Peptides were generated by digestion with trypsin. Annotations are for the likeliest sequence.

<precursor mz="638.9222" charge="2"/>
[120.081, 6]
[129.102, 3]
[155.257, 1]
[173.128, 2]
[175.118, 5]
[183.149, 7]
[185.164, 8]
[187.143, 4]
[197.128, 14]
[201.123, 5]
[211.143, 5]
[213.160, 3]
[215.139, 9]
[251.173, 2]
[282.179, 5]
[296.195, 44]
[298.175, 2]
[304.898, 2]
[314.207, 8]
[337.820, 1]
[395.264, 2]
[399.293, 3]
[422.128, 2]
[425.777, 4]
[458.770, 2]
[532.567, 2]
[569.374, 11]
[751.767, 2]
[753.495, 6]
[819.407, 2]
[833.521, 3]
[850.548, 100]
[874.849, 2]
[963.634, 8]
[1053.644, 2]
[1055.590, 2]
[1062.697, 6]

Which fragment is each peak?
| m/z | ion |
|---|---|
| 175.12 | y(1) |
| 569.37 | y(5) |
| 753.50 | y(7) |
| 850.55 | y(8) |
| 425.78 | y(8)++ |
| 963.63 | y(9) |
| 1062.70 | y(10) |
| 215.14 | b(2) |
| 314.21 | b(3) |
| 833.52 | y(8)-NH3 |
| 197.13 | b(2)-H2O |
| 296.20 | b(3)-H2O |
| 187.14 | a(2) |
| 173.13 | internal TV-CO |
| 183.15 | internal LP-CO |
| 185.16 | internal VL-CO |
| 201.12 | internal TV |
| 211.14 | internal LP |
| 213.16 | internal VL |
| 282.18 | internal PIA |
| 395.26 | internal LPIA |

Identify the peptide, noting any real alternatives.
LTVLPIAPLLAR
Certainty: secure, 99%

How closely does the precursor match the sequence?
The error is +1.6 ppm, given a calculated m/z of 638.9212.

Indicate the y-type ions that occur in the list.
y1, y5, y7, y8, y9 and y10.